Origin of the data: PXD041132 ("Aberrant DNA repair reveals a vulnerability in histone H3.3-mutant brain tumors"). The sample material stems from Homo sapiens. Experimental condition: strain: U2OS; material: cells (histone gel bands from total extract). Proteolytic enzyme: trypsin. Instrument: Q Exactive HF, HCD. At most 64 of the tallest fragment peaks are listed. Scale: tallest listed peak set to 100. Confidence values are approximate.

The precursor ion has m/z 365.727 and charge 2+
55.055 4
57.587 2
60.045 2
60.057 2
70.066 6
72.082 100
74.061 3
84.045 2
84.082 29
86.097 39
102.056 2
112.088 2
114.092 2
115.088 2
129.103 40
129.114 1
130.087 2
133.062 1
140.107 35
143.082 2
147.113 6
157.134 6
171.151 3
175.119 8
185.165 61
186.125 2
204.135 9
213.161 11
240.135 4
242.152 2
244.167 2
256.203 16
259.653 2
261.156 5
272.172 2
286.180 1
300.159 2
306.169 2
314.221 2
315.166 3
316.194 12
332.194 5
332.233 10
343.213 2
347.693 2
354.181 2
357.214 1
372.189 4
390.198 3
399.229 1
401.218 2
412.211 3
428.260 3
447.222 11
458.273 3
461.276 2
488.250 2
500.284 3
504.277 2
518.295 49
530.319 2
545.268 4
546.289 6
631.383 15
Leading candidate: VLGEKGK (very strong, 99%)
Modifications: none
Calculated mass: 729.4385 Da
Share of listed intensity explained: 71%
From protein: Pyruvate kinase PKM (PKM, P14618)
Position in protein: 257-263
Observed mass: 729.439 Da
Marked peaks: imm. V 72.082; imm. E-H2O 84.045; imm. K-NH3 84.082; imm. L/I 86.097; imm. E 102.056; y1-H2O 129.103; y1-NH3 130.087; y1 147.113; a2 185.165; y2-H2O 186.125; y2 204.135; b2 213.161; y5^2+ 259.653; int LGE 300.159; y3-H2O 314.221; int GEK 315.166; y6^2+ 316.194; y3 332.233; prec-NH3^2+ 357.214; int GEKG 372.189; b4 399.229; y4 461.276; y5-H2O 500.284; y5 518.295; y6 631.383